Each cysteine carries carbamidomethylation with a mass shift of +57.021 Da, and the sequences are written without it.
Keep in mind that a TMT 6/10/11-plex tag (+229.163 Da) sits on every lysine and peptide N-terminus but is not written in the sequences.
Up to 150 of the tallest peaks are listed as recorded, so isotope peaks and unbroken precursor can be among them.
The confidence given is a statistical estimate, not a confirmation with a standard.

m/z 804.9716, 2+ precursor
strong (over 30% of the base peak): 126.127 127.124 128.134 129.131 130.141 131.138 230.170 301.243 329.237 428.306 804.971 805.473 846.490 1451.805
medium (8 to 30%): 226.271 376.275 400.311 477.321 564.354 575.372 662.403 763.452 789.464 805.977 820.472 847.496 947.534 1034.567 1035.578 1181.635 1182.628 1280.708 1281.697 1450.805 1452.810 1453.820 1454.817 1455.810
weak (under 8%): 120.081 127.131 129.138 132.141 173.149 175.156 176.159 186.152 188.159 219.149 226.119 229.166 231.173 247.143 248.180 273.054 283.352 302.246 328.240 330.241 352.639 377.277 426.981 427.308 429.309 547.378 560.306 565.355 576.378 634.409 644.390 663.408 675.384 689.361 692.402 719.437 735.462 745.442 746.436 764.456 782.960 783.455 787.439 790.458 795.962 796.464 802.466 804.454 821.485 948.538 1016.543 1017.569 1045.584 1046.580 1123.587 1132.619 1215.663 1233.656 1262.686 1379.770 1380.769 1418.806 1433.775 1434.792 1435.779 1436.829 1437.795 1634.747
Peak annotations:
376.275,y1 +K
477.321,y2 +T
564.354,y3 +S
789.464,y5 +PQ
846.490,y6 +G
947.534,y7 +T
1034.567,y8 +S
1181.635,y9 +F
1280.708,y10 +V
329.237,b1 +V
428.306,b2 +V
575.372,b3 +F
662.403,b4 +S
763.452,b5 +T
820.472,b6 +G
1045.584,b8 +PQ
1132.619,b9 +S
1233.656,b10 +T
675.384,y4-NH3
1016.543,y8-H2O
1262.686,y10-H2O
644.390,b4-H2O
745.442,b5-H2O
802.466,b6-H2O
1215.663,b10-H2O
301.243,a1
400.311,a2
547.378,a3
634.409,a4
735.462,a5
795.962,precursor-H2O^2
796.464,precursor-NH3^2
804.971,precursor^2
219.149,VF-CO internal
226.119,PQ internal
247.143,VF internal
120.081,F immonium
230.170,whole tag
126.127,tag reporter
127.124,tag reporter
127.131,tag reporter
128.134,tag reporter
129.131,tag reporter
129.138,tag reporter
130.141,tag reporter
131.138,tag reporter
132.141,tag reporter isotope
231.173,whole tag isotope
302.246,a1 isotope
330.241,b1 isotope
377.277,y1 isotope
429.309,b2 isotope
565.355,y3 isotope
576.378,b3 isotope
663.408,b4 isotope
764.456,b5 isotope
805.473,precursor^2 isotope
805.977,precursor^2 2nd isotope
847.496,y6 isotope
948.538,y7 isotope
1035.578,y8 isotope
1046.580,b8 isotope
1182.628,y9 isotope
First choice: VVFSTGPQSTK
Certainty: 99%
Mods: only the fixed ones
Precursor mass error: -0.1 ppm
Matched intensity: 85%
Bond coverage: 9 of 10
Protein match: Protein arginine N-methyltransferase 3 (PRMT3, O60678)
Location: 467-477
Protein's organism: Homo sapiens
Neutral mass: 1607.929 Da
Residues the ladder does not order: P7-Q8

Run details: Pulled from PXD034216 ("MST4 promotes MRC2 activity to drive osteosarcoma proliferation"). The sample was taken from Homo sapiens. Conditions of this sample: strain: SaOS-2; material: osteosarcoma cells; tmt mix: MST4 overexpression and empty vector control, three replicates each. Digest: trypsin. Spectra were recorded on Orbitrap Fusion using HCD fragmentation.